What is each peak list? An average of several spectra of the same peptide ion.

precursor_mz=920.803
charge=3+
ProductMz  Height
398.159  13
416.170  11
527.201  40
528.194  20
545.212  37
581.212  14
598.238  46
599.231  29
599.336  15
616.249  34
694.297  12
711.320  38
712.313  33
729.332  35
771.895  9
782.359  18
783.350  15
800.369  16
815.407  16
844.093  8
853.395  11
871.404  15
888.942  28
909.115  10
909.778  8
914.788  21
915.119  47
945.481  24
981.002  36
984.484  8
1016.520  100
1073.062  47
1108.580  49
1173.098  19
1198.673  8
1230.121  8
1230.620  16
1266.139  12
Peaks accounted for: 398.159 [b4-H2O] | 416.170 [b4] | 527.201 [b5-H2O] | 545.212 [b5] | 598.238 [b6-H2O] | 599.231 [b6-H2O+i] | 599.336 [y12^2] | 616.249 [b6] | 711.320 [b7-H2O] | 712.313 [b7-H2O+i] | 729.332 [b7] | 771.895 [y15^2] | 782.359 [b8-H2O] | 783.350 [b8-H2O+i] | 800.369 [b8] | 815.407 [y16^2] | 844.093 [y25^3] | 853.395 [b9-H2O] | 871.404 [b9] | 888.942 [y17^2] | 914.788 [parent-H2O^3] | 915.119 [parent-NH3^3] | 945.481 [y18^2] | 981.002 [y19^2] | 984.484 [b10] | 1016.520 [y20^2] | 1073.062 [y21^2] | 1108.580 [y22^2] | 1173.098 [y23^2] | 1230.121 [y24^2] | 1230.620 [y24^2+i]
Likeliest peptide: ETANEAIAAIFSTEDPKPAVATESLGK
How sure: probable
Other candidates: none close
Monoisotopic mass: 2759.3865 Da
Matched intensity: 91%
Residues the ladder does not order: E1-T2, T13-D15, P16-K27

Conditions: The analysed material came from Zea mays. Fragmentation used: CID.